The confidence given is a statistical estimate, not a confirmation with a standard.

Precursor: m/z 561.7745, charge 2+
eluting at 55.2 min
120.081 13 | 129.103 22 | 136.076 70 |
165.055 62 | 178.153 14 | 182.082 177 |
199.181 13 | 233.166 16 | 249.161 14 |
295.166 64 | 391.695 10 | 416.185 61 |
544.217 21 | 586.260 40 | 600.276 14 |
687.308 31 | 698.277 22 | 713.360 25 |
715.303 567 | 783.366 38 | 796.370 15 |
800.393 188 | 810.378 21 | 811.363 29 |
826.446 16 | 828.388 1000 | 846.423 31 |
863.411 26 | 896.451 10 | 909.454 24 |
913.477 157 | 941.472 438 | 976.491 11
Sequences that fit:
  DERGQELIY (prob. 99%)
Modifications: none; Formula: C48H75N13O18; Precursor error: -0.8 ppm; Bond coverage: 4 of 8; Protein: ATP-citrate synthase (ACLY, P53396); Location: 846-854; Taxon: Homo sapiens; Stretches of unproven order: D1-Q5
Annotation: 136.076: imm(Y), 182.082: y1, 295.166: y2, 586.260: b5, 687.308: a6, 698.277: b6-NH3, 715.303: b6, 800.393: a7, 810.378: b7-H2O, 811.363: b7-NH3, 828.388: b7, 913.477: a8, 941.472: b8

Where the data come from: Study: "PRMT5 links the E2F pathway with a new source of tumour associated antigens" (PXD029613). The origin of the sample is Homo sapiens. Immunopeptidomics of HLA class I peptides from HCT116 colon cancer cells treated with the PRMT5 inhibitor T1-44 or DMSO vehicle. The aim is to find retained-intron-derived peptides presented on MHC class I after PRMT5 inhibition. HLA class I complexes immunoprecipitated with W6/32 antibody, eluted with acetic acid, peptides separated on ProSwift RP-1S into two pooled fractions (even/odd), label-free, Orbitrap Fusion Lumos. Sample conditions: strain: HCT116; material: colon cancer cells. Proteolytic digestion was not part of the sample preparation. MS/MS acquired on Orbitrap Fusion Lumos.